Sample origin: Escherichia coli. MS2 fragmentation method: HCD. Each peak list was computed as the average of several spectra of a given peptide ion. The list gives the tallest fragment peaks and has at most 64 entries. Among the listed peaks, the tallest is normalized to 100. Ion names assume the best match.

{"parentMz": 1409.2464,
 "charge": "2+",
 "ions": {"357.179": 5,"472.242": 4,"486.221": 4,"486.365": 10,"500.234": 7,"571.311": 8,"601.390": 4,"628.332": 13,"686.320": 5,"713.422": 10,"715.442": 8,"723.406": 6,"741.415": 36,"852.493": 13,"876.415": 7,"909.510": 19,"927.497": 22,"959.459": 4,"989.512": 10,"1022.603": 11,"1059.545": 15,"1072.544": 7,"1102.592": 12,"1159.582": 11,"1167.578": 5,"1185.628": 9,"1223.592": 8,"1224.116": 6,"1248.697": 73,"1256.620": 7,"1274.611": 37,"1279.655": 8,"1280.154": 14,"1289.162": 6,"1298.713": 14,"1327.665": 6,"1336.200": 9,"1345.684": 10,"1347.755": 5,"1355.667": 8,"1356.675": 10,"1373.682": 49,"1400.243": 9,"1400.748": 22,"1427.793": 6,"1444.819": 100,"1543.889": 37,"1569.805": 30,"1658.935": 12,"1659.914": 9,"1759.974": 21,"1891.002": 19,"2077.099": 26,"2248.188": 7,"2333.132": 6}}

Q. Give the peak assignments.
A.
1444.819 y13+
1248.697 y11+
1373.682 b12+
1274.611 b11+
1543.889 y14+
741.415 b7+
1569.805 b14+
2077.099 y18+
927.497 b8+
1400.748 parent-NH3++
1759.974 y16+
909.510 y8+
1891.002 y17+
1280.154 y23-NH3++
852.493 y7+
628.332 b6+
1159.582 b10+
1022.603 y9+
486.365 y4+
1356.675 b12-H2O+ isotope
1345.684 a12+
713.422 a7+
1336.200 b24++
1400.243 parent-H2O++
1279.655 b23++
1355.667 b12-H2O+
571.311 b5+
715.442 y6+
723.406 b7-H2O+
1427.793 y13-NH3+
1347.755 y12+
601.390 y5+

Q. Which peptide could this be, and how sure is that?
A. LKAEEGIWMTDVPVPELGHNDLLIK (0.99)

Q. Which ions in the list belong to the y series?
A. y4, y5, y6, y7, y8, y9, y11, y12, y13, y14, y16, y17 and y18.